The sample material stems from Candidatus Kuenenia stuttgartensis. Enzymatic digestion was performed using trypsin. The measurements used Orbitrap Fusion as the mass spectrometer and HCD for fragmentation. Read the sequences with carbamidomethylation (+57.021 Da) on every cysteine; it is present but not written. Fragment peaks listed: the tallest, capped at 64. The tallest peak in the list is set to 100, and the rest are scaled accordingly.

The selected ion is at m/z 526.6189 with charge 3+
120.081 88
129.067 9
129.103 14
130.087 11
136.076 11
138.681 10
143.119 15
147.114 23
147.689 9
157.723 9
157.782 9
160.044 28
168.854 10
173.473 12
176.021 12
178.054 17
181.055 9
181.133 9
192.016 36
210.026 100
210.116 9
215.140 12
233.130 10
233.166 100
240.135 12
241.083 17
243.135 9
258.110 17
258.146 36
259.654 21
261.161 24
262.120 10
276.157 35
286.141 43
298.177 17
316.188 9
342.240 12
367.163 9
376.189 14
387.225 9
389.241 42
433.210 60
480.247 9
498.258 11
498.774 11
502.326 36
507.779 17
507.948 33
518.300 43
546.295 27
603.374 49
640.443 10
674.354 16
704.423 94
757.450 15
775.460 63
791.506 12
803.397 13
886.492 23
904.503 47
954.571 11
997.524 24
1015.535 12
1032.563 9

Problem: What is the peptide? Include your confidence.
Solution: FIDGIQEATTLIEK
Probability correct: 99%

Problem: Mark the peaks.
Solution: Imm-F 120.081, y1-H2O 129.103, y1-NH3 130.087, y1 147.114, TL internal 215.140, a2 233.166, IE internal 243.135, QE internal 258.110, y2-H2O 258.146, b2 261.161, y2 276.157, IDG internal 286.141, TTL-H2O internal 298.177, TTL internal 316.188, b3 376.189, ATTL internal 387.225, y3 389.241, b4 433.210, y4 502.326, y9-H2O++ 507.779, a5 518.300, b5 546.295, y5 603.374, b6 674.354, y6 704.423, y7-H2O 757.450, y7 775.460, b7 803.397, y8-H2O 886.492, y8 904.503, y9-NH3 1015.535, y9 1032.563